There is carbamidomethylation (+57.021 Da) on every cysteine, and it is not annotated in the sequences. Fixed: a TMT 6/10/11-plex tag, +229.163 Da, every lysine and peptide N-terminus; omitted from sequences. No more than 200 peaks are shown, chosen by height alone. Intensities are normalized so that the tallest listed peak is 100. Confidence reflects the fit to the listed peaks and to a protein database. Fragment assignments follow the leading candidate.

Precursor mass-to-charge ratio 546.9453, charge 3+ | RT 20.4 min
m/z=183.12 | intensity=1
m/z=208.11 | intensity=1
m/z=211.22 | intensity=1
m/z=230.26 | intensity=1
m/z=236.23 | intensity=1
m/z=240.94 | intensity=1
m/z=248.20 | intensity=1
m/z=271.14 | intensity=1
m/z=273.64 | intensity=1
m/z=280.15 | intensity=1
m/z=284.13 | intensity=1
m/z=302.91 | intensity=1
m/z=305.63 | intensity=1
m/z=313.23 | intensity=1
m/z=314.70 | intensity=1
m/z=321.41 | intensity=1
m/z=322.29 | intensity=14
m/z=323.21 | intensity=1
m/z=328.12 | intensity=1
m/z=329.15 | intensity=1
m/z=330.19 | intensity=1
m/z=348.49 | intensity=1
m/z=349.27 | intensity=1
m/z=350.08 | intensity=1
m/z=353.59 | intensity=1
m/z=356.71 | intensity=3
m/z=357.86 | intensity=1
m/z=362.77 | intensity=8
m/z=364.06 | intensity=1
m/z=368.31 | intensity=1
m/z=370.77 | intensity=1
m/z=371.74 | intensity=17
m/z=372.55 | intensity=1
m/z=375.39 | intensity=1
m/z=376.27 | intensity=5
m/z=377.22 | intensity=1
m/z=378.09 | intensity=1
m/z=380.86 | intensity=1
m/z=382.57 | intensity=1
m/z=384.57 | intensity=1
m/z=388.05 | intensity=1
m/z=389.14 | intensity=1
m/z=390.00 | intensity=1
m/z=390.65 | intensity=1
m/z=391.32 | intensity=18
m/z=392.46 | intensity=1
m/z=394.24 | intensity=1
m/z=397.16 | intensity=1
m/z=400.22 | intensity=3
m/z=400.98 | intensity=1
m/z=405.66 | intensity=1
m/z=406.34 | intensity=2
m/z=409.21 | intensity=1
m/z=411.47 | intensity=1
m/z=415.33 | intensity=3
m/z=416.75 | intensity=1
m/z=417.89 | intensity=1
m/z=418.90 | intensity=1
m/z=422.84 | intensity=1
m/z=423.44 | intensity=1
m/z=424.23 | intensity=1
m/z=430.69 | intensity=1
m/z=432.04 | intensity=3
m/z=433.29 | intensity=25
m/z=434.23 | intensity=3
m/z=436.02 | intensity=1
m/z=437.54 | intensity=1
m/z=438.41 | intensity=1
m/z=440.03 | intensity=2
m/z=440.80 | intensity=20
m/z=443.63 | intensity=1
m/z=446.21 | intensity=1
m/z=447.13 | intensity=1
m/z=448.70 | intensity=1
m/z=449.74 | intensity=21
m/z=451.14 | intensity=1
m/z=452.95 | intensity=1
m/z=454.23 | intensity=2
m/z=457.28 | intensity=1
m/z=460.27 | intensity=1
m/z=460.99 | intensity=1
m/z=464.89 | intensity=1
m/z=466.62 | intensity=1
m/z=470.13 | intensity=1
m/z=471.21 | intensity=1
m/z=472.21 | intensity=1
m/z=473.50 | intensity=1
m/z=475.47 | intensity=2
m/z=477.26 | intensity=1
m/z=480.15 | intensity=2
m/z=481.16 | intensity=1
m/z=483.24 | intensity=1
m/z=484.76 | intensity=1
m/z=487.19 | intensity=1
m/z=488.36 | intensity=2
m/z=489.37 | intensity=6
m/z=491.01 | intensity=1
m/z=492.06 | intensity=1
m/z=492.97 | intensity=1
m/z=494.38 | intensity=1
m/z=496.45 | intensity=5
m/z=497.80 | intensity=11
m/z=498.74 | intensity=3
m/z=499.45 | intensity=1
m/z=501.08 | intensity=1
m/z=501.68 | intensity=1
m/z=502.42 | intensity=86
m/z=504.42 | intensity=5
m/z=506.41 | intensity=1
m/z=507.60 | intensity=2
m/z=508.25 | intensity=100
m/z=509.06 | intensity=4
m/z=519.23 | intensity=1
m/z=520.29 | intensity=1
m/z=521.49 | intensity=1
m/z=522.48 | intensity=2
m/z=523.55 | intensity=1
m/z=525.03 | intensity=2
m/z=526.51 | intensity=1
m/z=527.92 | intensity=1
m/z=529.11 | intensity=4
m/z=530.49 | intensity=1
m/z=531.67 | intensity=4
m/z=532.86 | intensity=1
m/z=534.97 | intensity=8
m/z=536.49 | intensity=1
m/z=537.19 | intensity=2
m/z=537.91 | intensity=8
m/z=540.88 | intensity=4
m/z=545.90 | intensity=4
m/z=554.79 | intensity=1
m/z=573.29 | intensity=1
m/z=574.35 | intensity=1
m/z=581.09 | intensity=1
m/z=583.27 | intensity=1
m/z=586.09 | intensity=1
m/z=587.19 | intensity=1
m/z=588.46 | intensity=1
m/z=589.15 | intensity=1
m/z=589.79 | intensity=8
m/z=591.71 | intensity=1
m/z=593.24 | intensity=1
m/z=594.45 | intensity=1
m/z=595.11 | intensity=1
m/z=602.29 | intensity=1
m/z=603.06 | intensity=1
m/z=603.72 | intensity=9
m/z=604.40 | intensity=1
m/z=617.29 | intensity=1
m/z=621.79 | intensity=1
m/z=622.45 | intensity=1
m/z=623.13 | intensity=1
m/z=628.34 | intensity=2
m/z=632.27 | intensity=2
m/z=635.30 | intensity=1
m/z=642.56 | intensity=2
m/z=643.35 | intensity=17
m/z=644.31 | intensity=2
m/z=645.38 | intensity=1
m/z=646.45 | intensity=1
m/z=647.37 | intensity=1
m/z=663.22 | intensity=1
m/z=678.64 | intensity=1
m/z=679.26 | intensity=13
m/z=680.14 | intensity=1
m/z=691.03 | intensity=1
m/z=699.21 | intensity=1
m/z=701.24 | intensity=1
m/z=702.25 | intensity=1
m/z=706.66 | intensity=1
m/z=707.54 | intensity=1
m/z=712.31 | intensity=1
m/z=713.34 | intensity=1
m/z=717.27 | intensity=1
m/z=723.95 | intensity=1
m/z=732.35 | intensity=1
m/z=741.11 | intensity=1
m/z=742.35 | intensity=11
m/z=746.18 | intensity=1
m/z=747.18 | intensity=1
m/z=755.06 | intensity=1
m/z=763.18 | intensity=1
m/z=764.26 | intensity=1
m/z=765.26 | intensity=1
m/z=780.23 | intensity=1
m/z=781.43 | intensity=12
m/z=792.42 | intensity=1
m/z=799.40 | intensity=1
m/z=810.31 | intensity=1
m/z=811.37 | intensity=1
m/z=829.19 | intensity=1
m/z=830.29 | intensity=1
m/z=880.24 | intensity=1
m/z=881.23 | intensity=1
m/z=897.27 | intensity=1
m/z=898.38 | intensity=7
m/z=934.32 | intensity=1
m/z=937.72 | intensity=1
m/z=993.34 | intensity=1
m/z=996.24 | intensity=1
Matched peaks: 376.27 -> y1, 433.29 -> y2, 643.35 -> y4, 322.29 -> y4^2+, 628.34 -> b4, 742.35 -> b5, 371.74 -> b5^2+, 603.72 -> b9^2+, 356.71 -> y5-H3PO4^2+, 400.22 -> y6-H3PO4^2+, 362.77 -> b5-H2O^2+, 898.38 -> b7-H3PO4, 377.22 -> y1 M+1, 434.23 -> y2 M+1, 644.31 -> y4 M+1
Likeliest peptide: SHSSNSS[Phospho]PIGK, probable, 95%
Modified residues: phosphorylation on S7
Mass error: -2.4 ppm
Backbone bonds with an ion: 5 of 10
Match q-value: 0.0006
Protein's organism: Homo sapiens
Precursor neutral mass: 1637.814 Da
Residues whose order the peaks leave open: S1-S4, S6-S7, P8-I9

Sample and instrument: Source species: Homo sapiens. Conditions of this sample: strain: HEK293T; material: cells; extract: phosphopeptide enrichment (Fe-NTA); fraction: 1. Proteolysis was carried out with trypsin. Instrument: Orbitrap Fusion Lumos, CID. Fragment masses are of low resolution, good to about 0.5 m/z.